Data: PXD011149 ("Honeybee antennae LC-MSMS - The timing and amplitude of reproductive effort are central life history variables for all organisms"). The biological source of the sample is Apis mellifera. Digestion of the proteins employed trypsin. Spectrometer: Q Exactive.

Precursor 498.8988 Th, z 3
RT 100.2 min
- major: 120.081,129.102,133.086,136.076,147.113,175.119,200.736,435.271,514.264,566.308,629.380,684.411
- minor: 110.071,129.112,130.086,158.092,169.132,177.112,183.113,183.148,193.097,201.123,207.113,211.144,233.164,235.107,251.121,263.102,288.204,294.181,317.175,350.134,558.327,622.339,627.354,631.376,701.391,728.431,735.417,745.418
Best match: YADFMSDVMFLR (99%)
Modifications: none; Chemical formula: C68H99N15O19S2; Explained intensity: 37%; Bond coverage: 6 of 11; From protein: Carboxylic ester hydrolase (LOC409171, A0A7M7R6Z5); Residues: 384-395; Order taken from the database: Y1-A2, F4-V8
Marked peaks:
F immonium 120.08
Y immonium 136.08
y1 175.12
y3 435.27
y4 566.31
b3 350.13
y2 288.20
a2 207.11
y1-NH3 158.09
b2 235.11
R immonium 129.11